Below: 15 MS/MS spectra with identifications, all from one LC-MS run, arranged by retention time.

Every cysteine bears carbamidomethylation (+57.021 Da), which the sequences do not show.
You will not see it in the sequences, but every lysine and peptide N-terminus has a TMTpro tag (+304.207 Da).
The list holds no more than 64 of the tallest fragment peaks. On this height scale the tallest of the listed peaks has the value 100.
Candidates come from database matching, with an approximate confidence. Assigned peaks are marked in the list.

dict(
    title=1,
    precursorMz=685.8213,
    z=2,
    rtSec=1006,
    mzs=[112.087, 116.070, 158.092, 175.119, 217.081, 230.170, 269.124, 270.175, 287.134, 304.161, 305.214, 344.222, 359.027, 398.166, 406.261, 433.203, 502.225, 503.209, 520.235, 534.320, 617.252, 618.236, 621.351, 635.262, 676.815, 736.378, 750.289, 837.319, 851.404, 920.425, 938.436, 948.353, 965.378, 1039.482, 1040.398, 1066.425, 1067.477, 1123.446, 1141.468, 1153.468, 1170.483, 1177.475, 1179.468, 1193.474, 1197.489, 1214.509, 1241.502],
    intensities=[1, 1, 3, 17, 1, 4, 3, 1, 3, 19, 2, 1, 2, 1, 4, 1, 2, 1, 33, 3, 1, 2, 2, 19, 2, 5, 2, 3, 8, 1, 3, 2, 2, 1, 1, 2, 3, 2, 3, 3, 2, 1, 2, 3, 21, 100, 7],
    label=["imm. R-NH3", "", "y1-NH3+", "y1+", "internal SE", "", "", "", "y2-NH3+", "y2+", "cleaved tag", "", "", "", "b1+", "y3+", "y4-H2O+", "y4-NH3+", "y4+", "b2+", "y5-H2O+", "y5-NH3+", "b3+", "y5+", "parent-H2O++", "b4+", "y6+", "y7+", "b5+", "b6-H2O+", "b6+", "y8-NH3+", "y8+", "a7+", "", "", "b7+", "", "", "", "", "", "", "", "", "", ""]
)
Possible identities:
- TQSDDSEER (prob. 0.99)
Modified residues: only the fixed ones
Calculated mass: 1369.6282 Da
Error: -0.1 ppm
Residues the ladder does not order: none

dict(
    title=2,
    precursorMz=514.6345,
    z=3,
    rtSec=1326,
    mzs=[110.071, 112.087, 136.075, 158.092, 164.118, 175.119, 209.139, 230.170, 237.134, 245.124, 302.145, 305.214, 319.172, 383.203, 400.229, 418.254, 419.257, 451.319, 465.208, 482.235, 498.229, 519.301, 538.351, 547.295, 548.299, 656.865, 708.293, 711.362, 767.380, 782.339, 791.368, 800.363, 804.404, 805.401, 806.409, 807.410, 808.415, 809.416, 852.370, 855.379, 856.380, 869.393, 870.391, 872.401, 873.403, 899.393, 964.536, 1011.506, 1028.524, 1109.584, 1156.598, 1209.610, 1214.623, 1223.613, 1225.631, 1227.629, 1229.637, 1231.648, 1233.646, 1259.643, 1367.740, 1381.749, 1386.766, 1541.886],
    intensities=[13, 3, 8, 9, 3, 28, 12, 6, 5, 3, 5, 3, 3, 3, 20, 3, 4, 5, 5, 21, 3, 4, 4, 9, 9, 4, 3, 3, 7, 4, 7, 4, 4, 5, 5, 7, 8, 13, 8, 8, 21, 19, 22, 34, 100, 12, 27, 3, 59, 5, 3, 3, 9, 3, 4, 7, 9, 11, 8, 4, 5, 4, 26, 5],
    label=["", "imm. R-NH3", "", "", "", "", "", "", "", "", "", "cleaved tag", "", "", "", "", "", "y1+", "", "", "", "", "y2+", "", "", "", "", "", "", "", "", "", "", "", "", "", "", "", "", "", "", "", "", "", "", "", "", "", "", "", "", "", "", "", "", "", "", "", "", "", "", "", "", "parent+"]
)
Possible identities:
- RQESQASK (prob. 0.90)
Modified residues: only the fixed ones
Calculated mass: 1540.8818 Da
Error: -0.1 ppm
Residues the ladder does not order: R1-A6

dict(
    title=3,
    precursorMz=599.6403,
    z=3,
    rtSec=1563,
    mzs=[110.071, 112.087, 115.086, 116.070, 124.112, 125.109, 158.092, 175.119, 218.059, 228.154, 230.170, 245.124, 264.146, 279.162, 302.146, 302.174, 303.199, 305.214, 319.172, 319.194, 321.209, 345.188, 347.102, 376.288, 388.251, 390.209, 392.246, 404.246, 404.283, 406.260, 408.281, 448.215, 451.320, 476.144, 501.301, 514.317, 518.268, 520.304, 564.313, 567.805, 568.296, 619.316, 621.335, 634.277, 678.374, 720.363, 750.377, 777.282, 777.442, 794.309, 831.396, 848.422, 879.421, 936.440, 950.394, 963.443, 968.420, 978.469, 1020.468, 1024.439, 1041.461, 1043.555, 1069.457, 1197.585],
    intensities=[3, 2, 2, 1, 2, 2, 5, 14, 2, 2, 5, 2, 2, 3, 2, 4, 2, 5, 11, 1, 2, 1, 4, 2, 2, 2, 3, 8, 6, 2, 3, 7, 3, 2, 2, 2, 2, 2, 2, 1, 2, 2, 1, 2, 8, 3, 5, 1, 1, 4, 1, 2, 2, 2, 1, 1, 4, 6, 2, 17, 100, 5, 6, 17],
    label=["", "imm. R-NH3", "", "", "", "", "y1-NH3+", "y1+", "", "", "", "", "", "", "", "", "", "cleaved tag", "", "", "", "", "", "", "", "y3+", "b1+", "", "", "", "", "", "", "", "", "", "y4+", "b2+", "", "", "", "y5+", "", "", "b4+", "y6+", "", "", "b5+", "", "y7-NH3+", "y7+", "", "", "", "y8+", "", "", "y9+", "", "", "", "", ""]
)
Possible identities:
- SQTGVGDQTTQNTR (prob. 0.90)
Modified residues: only the fixed ones
Calculated mass: 1795.8985 Da
Error: +0.3 ppm
Residues the ladder does not order: T3-G4, N12-T13
Probably mixed in: VCGEEGSR, charge 2, m/z 599.30; its peaks: y3+ 319.17, y4+ 448.22, b2+ 564.31, b3+ 621.34, y6+ 634.28, b4+ 750.38, y7+ 794.31, b5+ 879.42, b6+ 936.44

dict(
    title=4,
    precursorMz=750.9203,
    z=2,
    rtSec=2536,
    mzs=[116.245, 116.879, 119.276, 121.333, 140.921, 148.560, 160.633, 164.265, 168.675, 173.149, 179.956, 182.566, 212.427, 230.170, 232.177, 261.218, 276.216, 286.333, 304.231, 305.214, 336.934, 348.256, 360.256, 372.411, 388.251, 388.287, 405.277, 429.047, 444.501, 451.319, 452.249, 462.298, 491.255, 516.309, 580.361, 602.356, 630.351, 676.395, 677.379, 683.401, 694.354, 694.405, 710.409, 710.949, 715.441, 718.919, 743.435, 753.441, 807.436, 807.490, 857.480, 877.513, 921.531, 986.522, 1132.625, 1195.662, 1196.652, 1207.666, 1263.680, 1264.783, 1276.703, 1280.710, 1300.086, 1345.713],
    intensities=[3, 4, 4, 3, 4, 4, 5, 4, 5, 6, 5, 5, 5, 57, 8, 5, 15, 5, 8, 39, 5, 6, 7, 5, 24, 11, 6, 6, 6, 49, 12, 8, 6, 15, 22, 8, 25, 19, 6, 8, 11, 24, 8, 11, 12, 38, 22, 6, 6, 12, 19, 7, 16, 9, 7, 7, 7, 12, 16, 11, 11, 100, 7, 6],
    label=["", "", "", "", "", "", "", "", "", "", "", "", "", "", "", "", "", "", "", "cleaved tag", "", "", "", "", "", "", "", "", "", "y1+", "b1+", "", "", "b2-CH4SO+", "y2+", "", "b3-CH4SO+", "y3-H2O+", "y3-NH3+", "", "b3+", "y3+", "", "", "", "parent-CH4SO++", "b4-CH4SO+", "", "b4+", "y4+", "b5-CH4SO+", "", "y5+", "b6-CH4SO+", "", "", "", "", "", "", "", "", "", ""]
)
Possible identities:
- M(ox)QNLNEK (prob. 0.99)
Modified residues: oxidation on M1
Calculated mass: 1499.8263 Da
Error: -0.2 ppm
Residues the ladder does not order: none

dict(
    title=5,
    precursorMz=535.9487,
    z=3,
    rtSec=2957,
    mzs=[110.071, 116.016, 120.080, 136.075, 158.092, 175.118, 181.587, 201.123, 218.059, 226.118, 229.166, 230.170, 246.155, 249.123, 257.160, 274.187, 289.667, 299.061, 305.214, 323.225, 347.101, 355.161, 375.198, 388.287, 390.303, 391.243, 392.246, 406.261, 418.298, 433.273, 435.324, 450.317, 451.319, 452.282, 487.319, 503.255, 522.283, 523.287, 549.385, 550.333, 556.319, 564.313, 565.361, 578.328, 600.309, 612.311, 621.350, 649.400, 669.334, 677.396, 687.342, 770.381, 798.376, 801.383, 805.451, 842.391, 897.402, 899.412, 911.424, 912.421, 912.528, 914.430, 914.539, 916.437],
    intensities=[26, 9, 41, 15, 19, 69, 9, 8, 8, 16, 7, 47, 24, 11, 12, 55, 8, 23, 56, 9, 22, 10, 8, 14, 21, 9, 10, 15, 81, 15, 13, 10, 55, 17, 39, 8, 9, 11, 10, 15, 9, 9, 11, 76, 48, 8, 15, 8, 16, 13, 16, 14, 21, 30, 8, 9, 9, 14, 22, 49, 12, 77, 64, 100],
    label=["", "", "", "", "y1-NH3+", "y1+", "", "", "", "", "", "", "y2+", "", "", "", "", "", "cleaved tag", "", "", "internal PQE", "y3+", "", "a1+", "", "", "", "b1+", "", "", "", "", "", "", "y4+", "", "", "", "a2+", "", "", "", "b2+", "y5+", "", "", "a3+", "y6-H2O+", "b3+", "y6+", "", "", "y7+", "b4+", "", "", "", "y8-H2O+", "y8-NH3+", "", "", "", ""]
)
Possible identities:
- LCVQNSPQEAR (prob. 0.99)
Modified residues: only the fixed ones
Calculated mass: 1604.8265 Da
Error: -1.4 ppm
Residues the ladder does not order: none

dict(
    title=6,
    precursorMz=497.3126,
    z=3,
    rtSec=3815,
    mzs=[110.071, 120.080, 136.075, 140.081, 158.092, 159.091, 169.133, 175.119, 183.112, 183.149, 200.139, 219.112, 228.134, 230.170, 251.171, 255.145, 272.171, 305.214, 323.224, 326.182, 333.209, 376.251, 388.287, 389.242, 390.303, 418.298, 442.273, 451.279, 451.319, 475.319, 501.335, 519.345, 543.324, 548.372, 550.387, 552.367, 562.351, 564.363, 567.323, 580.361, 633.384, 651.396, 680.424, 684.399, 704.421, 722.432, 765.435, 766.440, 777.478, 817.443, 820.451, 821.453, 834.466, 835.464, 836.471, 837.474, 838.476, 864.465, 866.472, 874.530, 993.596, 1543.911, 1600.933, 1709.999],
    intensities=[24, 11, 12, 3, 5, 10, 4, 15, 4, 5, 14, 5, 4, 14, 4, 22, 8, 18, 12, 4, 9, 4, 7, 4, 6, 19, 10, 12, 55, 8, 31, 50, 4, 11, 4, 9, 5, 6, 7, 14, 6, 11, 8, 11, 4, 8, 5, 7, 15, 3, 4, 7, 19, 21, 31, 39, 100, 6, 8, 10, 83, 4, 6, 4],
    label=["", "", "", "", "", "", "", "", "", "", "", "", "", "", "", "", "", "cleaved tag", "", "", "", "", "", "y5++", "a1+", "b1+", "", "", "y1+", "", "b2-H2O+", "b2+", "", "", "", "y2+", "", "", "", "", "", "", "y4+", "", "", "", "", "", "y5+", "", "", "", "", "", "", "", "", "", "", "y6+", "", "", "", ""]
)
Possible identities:
- ITPPPGATK (prob. 0.99)
Modified residues: only the fixed ones
Calculated mass: 1488.9161 Da
Error: -0.1 ppm
Residues the ladder does not order: G6-A7

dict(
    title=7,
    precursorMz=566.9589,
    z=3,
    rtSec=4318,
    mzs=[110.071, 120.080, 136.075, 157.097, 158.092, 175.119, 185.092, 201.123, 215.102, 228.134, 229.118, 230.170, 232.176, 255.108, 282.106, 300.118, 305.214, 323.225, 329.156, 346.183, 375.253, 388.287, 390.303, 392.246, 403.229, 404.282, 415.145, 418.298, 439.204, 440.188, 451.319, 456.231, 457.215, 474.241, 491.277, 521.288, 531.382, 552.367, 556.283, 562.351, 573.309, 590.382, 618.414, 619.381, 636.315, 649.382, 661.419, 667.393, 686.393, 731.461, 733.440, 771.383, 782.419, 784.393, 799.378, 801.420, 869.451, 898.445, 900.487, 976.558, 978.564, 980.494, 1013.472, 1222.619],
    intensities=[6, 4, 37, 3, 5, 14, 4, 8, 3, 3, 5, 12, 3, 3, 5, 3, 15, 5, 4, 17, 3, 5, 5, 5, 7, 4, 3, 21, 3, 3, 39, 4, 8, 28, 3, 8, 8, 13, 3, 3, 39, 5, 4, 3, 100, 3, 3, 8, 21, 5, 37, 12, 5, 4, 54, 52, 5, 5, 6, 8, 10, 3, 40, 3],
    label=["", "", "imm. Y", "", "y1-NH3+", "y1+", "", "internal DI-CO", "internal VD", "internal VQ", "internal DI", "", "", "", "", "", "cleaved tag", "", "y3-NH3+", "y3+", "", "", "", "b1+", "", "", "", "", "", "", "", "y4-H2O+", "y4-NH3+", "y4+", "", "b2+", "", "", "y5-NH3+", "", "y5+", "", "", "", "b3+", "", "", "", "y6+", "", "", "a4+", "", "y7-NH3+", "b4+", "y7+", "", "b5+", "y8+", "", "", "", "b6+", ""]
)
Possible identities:
- SEDYVDIVQGNR (prob. 0.99)
Modified residues: only the fixed ones
Calculated mass: 1697.8545 Da
Error: +0.2 ppm
Residues the ladder does not order: G10-N11

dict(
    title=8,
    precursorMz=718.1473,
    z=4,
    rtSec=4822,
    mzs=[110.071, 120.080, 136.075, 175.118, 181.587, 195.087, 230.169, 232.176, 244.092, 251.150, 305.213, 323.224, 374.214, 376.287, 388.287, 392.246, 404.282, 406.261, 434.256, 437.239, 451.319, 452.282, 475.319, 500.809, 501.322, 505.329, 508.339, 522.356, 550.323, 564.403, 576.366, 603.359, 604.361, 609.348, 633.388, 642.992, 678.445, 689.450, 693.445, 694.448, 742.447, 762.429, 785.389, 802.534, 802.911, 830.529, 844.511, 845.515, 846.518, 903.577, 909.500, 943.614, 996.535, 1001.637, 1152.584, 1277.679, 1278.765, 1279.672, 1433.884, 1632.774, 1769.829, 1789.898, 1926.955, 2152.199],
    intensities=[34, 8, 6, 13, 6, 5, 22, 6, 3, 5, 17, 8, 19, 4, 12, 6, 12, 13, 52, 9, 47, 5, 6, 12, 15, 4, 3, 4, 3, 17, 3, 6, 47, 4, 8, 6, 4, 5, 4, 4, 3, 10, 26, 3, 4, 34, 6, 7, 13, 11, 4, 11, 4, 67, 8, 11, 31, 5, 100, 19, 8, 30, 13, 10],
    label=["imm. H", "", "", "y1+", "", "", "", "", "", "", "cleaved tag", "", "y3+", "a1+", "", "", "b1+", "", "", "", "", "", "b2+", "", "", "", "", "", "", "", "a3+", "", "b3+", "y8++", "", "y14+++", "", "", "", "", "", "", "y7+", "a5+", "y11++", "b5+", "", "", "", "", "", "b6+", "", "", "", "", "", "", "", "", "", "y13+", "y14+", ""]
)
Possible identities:
- VAELILHGQEEEKPAQDQAR (prob. 0.99)
Modified residues: only the fixed ones
Calculated mass: 2868.5591 Da
Error: +0.4 ppm
Residues the ladder does not order: G8-Q9, P14-D17, Q18-A19

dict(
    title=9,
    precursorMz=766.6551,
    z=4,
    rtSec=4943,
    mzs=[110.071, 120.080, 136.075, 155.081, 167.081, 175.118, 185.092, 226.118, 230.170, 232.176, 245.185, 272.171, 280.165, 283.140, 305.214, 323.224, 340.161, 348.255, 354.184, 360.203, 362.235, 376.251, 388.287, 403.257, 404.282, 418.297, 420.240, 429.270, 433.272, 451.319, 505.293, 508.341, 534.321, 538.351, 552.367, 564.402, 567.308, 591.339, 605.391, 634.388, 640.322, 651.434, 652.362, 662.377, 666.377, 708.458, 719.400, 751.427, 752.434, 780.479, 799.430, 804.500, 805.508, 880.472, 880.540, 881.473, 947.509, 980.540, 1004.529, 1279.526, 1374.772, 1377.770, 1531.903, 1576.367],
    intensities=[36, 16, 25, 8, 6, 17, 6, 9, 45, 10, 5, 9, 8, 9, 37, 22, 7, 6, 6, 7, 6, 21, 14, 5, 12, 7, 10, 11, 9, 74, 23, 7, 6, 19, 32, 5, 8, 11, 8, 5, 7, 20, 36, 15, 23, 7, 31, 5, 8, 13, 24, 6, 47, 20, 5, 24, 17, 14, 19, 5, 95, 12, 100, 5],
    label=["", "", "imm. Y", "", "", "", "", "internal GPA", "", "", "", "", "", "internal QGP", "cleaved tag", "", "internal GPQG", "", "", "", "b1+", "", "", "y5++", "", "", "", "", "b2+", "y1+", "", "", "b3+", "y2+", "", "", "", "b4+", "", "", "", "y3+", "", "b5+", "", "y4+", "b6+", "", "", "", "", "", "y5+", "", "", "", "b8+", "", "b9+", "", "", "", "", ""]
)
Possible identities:
- GATGAGLDGPAGDQGYQGPQGVPGISK (prob. 0.99)
Modified residues: only the fixed ones
Calculated mass: 3062.5918 Da
Error: -0.2 ppm
Residues the ladder does not order: L7-D8, P10-V22

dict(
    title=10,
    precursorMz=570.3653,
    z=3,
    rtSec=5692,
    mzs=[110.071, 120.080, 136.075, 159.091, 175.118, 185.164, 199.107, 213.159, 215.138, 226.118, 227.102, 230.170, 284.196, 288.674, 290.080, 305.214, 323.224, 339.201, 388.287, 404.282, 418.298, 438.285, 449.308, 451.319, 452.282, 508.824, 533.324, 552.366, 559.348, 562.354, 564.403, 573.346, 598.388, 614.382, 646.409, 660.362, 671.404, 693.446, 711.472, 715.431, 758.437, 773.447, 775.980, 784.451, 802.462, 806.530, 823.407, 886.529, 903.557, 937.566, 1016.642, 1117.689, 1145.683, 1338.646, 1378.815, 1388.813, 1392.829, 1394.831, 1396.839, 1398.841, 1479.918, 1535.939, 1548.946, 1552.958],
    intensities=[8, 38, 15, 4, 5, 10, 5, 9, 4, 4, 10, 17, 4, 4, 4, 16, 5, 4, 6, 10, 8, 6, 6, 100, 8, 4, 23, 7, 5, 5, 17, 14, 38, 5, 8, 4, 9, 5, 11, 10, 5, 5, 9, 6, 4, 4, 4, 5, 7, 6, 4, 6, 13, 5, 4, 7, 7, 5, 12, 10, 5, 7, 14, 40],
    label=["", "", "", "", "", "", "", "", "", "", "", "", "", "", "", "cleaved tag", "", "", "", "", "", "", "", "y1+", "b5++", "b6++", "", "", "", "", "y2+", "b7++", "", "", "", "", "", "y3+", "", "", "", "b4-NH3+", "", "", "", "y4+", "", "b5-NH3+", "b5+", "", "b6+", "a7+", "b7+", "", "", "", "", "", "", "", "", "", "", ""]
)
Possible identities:
- SRLELLELK (prob. 0.95)
Modified residues: only the fixed ones
Calculated mass: 1708.0744 Da
Error: -0.2 ppm
Residues the ladder does not order: S1-L5

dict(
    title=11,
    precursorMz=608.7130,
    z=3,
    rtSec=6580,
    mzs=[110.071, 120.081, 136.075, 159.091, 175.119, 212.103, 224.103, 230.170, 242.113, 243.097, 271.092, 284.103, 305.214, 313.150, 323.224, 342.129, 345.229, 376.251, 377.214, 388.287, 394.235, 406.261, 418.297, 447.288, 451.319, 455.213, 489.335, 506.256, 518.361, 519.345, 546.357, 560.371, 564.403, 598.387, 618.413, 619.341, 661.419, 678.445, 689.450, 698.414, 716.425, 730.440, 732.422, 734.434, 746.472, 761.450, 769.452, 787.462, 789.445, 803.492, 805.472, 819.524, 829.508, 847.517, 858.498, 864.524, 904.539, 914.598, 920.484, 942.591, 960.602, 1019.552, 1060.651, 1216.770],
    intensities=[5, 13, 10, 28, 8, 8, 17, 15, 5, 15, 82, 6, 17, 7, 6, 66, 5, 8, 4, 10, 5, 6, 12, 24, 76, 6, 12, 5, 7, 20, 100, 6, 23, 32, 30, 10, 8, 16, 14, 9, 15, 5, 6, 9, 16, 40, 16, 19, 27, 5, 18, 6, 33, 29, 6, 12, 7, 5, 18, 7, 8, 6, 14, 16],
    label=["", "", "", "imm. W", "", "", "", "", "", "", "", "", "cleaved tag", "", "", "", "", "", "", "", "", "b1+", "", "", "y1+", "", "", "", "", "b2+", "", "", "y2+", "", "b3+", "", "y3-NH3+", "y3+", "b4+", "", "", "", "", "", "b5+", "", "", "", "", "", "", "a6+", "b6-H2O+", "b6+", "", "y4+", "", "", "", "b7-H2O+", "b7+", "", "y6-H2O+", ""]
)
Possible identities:
- TLVAGTIWNLK (prob. 0.99)
Modified residues: only the fixed ones
Calculated mass: 1823.1166 Da
Error: +0.3 ppm
Residues the ladder does not order: none

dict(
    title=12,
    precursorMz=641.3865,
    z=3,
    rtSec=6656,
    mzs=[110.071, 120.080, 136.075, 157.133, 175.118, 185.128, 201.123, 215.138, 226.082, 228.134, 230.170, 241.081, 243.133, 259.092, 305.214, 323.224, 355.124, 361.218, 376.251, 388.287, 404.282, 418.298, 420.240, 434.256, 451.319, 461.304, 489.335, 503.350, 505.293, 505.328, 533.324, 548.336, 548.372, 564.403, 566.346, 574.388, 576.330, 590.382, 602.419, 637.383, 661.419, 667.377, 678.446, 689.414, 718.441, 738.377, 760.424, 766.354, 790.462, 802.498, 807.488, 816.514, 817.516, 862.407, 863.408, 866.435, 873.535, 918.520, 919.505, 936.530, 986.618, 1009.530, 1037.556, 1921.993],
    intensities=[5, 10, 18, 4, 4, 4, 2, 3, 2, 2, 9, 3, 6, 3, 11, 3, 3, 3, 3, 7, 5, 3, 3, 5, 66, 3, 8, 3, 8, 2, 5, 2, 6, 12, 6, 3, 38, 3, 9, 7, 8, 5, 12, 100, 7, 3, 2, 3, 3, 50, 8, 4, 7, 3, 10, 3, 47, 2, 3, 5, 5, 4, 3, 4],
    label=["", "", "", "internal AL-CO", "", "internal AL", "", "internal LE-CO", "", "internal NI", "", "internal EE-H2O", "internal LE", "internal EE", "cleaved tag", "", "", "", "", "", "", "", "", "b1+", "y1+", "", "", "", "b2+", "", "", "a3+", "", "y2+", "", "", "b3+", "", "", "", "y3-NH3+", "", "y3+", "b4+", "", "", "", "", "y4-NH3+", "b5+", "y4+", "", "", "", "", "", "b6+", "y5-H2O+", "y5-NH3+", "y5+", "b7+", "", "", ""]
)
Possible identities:
- EAALLALEENIK (prob. 0.99)
Modified residues: only the fixed ones
Calculated mass: 1921.1381 Da
Error: -0.2 ppm
Residues the ladder does not order: none
Probably mixed in: AILVDLEPGTMDSVR, charge 3, m/z 640.69; its peaks: y1+ 175.12, y3+ 361.22, b2+ 489.34, b3+ 602.42, b5+ 816.51, y8+ 862.41

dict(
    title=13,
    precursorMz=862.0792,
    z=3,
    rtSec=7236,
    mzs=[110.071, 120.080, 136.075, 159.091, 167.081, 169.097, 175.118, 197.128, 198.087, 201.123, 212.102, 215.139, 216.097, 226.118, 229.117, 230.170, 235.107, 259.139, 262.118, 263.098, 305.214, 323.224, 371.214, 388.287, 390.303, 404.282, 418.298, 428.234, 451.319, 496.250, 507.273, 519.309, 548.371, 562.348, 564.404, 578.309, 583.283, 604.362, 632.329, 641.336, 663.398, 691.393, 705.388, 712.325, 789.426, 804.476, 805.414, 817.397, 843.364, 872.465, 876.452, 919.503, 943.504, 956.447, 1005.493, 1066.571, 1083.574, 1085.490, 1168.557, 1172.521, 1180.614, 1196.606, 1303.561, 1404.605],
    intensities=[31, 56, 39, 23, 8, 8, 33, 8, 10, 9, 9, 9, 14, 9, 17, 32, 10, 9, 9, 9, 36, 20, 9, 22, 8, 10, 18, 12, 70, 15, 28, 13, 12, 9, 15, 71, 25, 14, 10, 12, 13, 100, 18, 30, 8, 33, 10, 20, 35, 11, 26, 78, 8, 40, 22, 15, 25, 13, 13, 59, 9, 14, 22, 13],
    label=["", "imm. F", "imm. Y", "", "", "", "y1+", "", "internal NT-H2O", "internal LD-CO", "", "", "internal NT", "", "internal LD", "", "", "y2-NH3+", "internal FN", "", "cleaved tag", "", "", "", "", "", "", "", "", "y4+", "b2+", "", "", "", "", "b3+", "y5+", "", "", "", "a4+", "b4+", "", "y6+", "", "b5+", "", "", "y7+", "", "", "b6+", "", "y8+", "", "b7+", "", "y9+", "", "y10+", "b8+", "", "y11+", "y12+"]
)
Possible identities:
- SDAILDFNTMSEIMESGYTR (prob. 0.99)
Modified residues: only the fixed ones
Calculated mass: 2583.2157 Da
Error: +0.0 ppm
Residues the ladder does not order: S1-D2, G17-T19

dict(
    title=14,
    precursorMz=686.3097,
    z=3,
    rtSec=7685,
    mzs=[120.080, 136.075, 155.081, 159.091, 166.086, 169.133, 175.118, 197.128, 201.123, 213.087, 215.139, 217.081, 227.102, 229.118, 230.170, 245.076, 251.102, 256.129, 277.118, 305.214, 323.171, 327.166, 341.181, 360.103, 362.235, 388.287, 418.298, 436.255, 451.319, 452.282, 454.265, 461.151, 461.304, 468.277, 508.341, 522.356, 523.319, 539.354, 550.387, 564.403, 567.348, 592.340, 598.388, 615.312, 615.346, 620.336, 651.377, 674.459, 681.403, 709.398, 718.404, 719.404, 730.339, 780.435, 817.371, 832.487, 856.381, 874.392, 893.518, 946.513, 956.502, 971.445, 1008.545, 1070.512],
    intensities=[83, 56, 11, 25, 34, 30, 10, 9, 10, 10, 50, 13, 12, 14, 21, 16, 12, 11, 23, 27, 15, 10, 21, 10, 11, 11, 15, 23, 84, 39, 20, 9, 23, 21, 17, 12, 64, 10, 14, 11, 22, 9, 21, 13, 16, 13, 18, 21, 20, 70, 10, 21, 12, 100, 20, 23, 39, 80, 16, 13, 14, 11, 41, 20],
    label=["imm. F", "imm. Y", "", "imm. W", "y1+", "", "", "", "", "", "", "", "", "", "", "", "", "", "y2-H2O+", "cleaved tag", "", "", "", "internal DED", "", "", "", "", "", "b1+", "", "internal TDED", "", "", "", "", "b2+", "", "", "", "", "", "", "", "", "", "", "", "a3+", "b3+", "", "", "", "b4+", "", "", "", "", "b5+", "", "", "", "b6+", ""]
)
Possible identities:
- FAWAIDMTDEDYEF (prob. 0.99)
Modified residues: only the fixed ones
Calculated mass: 2055.9097 Da
Error: -1.2 ppm
Residues the ladder does not order: M7-E13

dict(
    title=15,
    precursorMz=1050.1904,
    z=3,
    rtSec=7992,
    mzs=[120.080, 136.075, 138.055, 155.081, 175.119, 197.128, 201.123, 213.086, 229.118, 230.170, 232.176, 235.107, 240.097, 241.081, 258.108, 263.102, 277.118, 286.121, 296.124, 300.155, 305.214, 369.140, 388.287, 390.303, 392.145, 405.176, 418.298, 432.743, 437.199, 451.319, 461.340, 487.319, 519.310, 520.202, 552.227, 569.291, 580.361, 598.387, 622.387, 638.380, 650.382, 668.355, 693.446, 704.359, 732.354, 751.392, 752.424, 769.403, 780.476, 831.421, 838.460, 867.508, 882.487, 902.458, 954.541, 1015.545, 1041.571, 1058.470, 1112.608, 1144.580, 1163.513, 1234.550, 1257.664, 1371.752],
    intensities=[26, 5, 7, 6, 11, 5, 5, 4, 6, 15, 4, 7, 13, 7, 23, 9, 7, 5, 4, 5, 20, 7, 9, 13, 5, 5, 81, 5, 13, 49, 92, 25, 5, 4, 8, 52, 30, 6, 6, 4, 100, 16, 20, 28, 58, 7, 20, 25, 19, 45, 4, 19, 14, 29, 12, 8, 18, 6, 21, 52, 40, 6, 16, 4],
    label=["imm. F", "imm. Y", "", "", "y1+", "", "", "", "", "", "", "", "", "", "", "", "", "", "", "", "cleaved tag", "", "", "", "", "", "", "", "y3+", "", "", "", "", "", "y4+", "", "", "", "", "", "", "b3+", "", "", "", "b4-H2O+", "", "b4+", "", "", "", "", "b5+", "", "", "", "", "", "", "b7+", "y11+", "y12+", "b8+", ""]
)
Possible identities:
- YAETLFDILVAGGM(ox)LAPGGTLADDMMR (prob. 0.90)
Modified residues: oxidation on M14
Calculated mass: 3147.5615 Da
Error: -3.9 ppm
Residues the ladder does not order: Y1-E3, F6-D7, L9-L15, P17-D23

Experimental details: Organism of origin: Mus musculus. Experimental condition: material: chondrocytes; extract: total protein (unenriched); fraction: 02. Proteolytic enzyme: trypsin. Instrument: Orbitrap Fusion Lumos.